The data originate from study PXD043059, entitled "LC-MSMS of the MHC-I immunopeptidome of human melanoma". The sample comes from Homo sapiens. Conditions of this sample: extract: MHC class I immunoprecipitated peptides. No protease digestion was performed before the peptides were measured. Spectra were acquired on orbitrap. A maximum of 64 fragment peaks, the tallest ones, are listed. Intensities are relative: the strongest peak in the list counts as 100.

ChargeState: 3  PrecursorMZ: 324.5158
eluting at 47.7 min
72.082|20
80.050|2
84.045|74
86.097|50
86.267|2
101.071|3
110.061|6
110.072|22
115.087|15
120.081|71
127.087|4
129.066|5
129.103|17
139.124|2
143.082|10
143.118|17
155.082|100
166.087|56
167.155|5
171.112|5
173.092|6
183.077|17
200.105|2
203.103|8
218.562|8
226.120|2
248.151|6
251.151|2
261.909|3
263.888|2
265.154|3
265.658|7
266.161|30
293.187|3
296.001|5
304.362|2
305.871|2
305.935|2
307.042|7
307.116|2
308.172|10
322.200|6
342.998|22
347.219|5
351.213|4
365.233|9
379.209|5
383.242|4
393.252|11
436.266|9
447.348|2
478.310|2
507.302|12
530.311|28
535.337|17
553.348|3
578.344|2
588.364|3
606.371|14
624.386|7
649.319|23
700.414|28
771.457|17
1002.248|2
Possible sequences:
#1 EAAGLHKVF	99%
Modified residues: none; Theoretical neutral mass: 970.5236 Da; Precursor error: +2.0 ppm; Matched intensity: 64%; Backbone bonds with an ion: 7 of 8; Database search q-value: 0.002; Species: Homo sapiens; Precursor neutral mass: 970.526 Da
Fragment ions:
  166.087 y1
  265.154 y2
  393.252 y3
  530.311 y4
  265.658 y4++
  322.200 y5++
  700.414 y6
  771.457 y7
  183.077 b2-H2O
  173.092 a2
  101.071 AG-CO internal
  115.087 AA-CO internal
  129.066 AG internal
  143.082 AA internal
  143.118 GL-CO internal
  171.112 GL internal
  200.105 AAG internal
  251.151 LH internal
  266.161 HK internal
  308.172 GLH internal
  365.233 HKV internal
  379.209 AGLH internal
  436.266 GLHK internal
  72.082 immonium V
  84.045 immonium E-H2O
  86.097 immonium L/I
  110.072 immonium H
  120.081 immonium F